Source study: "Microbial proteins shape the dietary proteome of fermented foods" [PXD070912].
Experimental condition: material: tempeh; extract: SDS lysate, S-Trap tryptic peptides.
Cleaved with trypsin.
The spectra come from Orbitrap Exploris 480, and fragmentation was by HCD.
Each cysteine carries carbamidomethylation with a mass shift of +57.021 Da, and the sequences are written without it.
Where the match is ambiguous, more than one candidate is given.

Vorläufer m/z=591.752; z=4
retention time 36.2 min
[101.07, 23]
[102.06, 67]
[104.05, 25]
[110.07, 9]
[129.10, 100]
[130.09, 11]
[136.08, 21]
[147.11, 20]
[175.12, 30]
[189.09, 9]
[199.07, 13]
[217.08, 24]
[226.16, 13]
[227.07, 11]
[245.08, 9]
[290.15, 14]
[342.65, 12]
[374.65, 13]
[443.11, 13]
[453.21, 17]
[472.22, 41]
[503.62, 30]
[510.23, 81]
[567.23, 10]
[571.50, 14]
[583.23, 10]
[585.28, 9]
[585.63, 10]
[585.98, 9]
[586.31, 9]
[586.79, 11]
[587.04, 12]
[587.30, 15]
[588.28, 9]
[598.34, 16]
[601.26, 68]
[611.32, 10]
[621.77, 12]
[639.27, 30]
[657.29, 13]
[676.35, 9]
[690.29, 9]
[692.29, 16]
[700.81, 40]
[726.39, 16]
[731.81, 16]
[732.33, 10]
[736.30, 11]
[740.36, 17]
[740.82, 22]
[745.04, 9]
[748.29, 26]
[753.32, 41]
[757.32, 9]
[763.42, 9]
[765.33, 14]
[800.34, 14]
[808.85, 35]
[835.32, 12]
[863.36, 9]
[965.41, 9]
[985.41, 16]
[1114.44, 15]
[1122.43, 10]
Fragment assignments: [(102.06, "immonium E"), (104.05, "immonium M"), (136.08, "immonium Y"), (175.12, "y1"), (189.09, "int SE-CO"), (199.07, "int SE-H2O"), (217.08, "int SE"), (227.07, "int DE-H2O"), (245.08, "int DE"), (290.15, "y2"), (374.65, "b6^2"), (453.21, "y3"), (472.22, "b4"), (510.23, "y4"), (601.26, "b5"), (621.77, "y10^2"), (639.27, "y5"), (657.29, "y11^2"), (690.29, "b12^2"), (700.81, "y12^2"), (731.81, "b13-H2O^2"), (736.30, "y6-NH3"), (740.82, "b13^2"), (748.29, "b6"), (753.32, "y6"), (765.33, "y13^2"), (800.34, "y14-NH3^2"), (808.85, "y14^2"), (835.32, "b7"), (863.36, "b15^2"), (985.41, "y8"), (1122.43, "b10")]
Candidate: READEM[Oxidation]SESAKETMNEGYDR (almost certain, 99%)
Modifications: oxidation on M6 | Matched intensity: 61% | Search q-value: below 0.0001 | Measured neutral mass: 2362.979 Da